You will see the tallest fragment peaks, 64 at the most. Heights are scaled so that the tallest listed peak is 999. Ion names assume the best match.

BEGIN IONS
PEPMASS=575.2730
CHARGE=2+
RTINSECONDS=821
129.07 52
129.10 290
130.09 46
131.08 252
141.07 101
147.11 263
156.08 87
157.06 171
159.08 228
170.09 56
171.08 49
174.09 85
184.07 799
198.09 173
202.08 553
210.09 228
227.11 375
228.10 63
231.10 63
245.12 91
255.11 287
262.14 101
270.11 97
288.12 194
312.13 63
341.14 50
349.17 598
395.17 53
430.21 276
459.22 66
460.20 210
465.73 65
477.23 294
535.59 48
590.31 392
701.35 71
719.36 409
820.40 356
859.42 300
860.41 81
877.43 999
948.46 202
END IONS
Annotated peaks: AG internal at 129.07; y1-H2O at 129.10; y1-NH3 at 130.09; SA-CO internal at 131.08; SA-H2O internal at 141.07; y1 at 147.11; SA internal at 159.08; a3 at 174.09; b3-H2O at 184.07; b3 at 202.08; TE internal at 231.10; b4-H2O at 255.11; y2 at 262.14; GTE-H2O internal at 270.11; GTE internal at 288.12; b5-H2O at 312.13; y3 at 349.17; y8-H2O++ at 430.21; y4-H2O at 459.22; y4-NH3 at 460.20; y9-H2O++ at 465.73; y4 at 477.23; y5 at 590.31; y6-H2O at 701.35; y6 at 719.36; y7 at 820.40; y8-H2O at 859.42; y8 at 877.43; y9 at 948.46
Peptide candidates: {"GGSAGTELQSDK": "very high, 99%"}
Mods: none | Molecular formula: C45H76N14O21 | Mass error: +0.4 ppm | Share of listed intensity explained: 83% | Cleavages seen: 9 of 11 | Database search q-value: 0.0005 | Protein match: Exo-beta-1,3-glucanase Exg0 (AFUA_1G14450, E9R226) | Protein positions: 712-723

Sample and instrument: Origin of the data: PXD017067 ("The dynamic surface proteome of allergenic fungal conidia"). Recorded for this sample: material: resting conidia. Enzyme: trypsin. Measurements were performed with Q Exactive as the instrument.